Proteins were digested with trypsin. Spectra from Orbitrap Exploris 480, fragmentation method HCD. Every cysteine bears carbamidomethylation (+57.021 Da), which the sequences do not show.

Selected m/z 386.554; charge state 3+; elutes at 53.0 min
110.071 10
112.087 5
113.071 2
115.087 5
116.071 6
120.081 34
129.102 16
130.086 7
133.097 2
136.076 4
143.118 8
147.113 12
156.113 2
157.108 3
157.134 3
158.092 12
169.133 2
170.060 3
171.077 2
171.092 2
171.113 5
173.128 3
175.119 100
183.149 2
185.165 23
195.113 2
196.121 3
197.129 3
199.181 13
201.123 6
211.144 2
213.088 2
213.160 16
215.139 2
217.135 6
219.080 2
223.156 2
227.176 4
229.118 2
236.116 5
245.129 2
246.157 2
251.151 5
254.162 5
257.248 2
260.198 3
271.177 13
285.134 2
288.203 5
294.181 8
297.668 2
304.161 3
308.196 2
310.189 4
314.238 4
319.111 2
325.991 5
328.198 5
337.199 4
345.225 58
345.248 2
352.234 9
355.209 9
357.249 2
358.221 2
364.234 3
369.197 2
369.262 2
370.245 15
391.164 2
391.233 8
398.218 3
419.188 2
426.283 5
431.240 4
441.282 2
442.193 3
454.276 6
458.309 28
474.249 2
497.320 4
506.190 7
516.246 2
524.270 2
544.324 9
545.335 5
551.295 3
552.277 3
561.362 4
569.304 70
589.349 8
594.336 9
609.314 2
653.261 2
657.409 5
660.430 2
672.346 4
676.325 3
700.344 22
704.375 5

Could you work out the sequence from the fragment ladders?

With a charge of 3+, the precursor at m/z 386.554 amounts to 1156.640 Da as a neutral molecule.

Starting from water plus a proton (19.018), the y series reads from the C-terminus:
y1 175.119: +156.101 = R
y2 288.203: +113.084 = L/I
y3 345.225: +57.022 = G
y4 458.309: +113.084 = L/I
y5 589.349: +131.040 = M
y6 704.375: +115.026 = D
From the final y ion to the full peptide (MH+): 453.27 = an unassigned stretch

The b ions, taken from the N-terminus, build up from a proton (1.007):
b2 254.162: +253.155 = a mass that would fit P + R
b3 355.209: +101.047 = T
b4 454.276: +99.067 = V
b5 569.304: +115.028 = D
b6 700.344: +131.040 = M

Reading, N- to C-terminus: [gap 253.155]TVDMLGLR (unresolved stretches are given as masses). L = Leu or Ile.

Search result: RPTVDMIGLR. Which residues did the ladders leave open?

The gap of 253.155 is RP, calculated 253.154.
Whole peptide: calculated 1156.639 Da, measured 1156.640.

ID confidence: high, 99%
Marked peaks: y1 = 175.119; y2 = 288.203; y3 = 345.225; y4 = 458.309; y5 = 589.349; y6 = 704.375; b2 = 254.162; b3 = 355.209; b4 = 454.276; b5 = 569.304; b6 = 700.344; y1-H2O = 157.108; y1-NH3 = 158.092; y2-NH3 = 271.177; y3-NH3 = 328.198; y4-NH3 = 441.282; b3-H2O = 337.199; b5-H2O = 551.295; b5-NH3 = 552.277; a4 = 426.283; a6 = 672.346; IG-CO internal = 143.118; IG internal = 171.113; TV-CO internal = 173.128; TV internal = 201.123; R-NH3 immonium = 112.087